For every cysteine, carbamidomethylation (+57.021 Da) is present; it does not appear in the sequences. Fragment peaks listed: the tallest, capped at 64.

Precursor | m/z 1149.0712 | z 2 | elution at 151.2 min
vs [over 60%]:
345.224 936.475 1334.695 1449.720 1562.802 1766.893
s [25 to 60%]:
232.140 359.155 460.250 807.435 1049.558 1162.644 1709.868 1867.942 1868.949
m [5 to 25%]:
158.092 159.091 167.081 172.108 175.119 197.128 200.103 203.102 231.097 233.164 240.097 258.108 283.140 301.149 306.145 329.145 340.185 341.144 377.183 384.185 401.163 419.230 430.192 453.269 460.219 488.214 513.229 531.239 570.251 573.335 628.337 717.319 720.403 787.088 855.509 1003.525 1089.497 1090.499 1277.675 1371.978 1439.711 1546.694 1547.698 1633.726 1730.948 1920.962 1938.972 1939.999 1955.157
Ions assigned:
158.092 → y1-NH3
172.108 → int QA-CO
175.119 → y1
200.103 → int QA
203.102 → a2
231.097 → b2
232.140 → y2
240.097 → int EQ-H2O
258.108 → int EQ
283.140 → int QAT-H2O
301.149 → int QAT
306.145 → int TGF
329.145 → int EQA
341.144 → b3-H2O
345.224 → y3
359.155 → b3
377.183 → int ATGF
401.163 → int IDGD
419.230 → int TGFI
430.192 → b4
460.250 → y4
513.229 → b5-H2O
531.239 → b5
570.251 → b6-H2O
573.335 → y5
717.319 → b7-H2O
720.403 → y6
807.435 → y7
936.475 → y8
1049.558 → y9
1162.644 → y10
1277.675 → y11
1334.695 → y12
1449.720 → y13
1562.802 → y14
1709.868 → y15
1766.893 → y16
1867.942 → y17
1868.949 → y17 isotope
1920.962 → y18-H2O
1938.972 → y18
Top hit: TEQATGFIDGDLIESFLDLGR (prob. 99%)
Chemical formula: C101H157N25O36; Mass error: +2.4 ppm; Intensity explained: 83%; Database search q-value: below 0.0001; Order taken from the database: T1-E2

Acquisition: The sample analysed here came from Dicentrarchus labrax. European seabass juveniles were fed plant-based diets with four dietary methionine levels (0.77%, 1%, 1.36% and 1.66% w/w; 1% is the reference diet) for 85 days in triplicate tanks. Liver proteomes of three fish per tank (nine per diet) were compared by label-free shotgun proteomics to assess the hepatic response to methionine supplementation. Conditions of this sample: material: liver; time: 85 days of feeding. The proteins were cleaved with trypsin. The data come from Q Exactive.